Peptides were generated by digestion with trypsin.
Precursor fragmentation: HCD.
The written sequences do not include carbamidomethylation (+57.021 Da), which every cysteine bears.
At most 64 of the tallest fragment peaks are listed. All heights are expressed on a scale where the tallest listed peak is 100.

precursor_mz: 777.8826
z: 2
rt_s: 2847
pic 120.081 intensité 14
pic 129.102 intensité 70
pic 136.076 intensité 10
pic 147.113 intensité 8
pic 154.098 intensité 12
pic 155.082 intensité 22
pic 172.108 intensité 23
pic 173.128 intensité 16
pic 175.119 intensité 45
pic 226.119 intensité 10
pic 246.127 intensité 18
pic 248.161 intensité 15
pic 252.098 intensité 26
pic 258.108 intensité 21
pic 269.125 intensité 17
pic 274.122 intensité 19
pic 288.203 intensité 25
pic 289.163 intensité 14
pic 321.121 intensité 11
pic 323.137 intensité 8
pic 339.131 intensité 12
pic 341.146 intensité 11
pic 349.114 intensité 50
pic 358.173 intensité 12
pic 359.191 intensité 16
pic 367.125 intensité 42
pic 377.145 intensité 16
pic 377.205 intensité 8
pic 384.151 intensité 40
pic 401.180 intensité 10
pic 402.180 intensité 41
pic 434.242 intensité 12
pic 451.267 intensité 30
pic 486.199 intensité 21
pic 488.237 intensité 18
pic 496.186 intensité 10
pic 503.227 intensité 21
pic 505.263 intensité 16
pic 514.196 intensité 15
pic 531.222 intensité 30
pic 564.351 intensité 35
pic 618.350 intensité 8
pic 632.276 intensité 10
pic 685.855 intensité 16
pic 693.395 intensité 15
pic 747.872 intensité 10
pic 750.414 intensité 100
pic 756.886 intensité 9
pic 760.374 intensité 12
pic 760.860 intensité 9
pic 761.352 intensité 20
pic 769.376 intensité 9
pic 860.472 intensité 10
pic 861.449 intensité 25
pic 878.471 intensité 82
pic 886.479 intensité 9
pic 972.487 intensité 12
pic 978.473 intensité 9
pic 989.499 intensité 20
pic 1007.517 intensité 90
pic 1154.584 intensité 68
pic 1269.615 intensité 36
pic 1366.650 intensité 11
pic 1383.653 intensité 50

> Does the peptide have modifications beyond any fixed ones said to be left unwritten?
Yes, the following: carbamylation on the N-terminus.

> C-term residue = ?
Arginine, written R.

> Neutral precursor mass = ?
The calculation (m/z − 1.00728) × 2 returns 1553.751 Da.

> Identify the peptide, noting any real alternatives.
(carb)-KNDFEQGELYLR, confident

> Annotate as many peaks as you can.
m/z 750.41: y6
m/z 1007.52: y8
m/z 878.47: y7
m/z 1154.58: y9
m/z 1383.65: y11
m/z 175.12: y1
m/z 384.15: b3-NH3
m/z 1269.62: y10
m/z 564.35: y4
m/z 451.27: y3
m/z 531.22: b4-NH3
m/z 288.20: y2
m/z 861.45: y7-NH3
m/z 172.11: b1
m/z 258.11: internal EQ
m/z 989.50: y8-H2O
m/z 269.13: b2-NH3
m/z 377.15: internal NDF
m/z 693.40: y5
m/z 120.08: Imm-F
m/z 434.24: y3-NH3
m/z 136.08: Imm-Y
m/z 401.18: b3
m/z 769.38: precursor-NH3++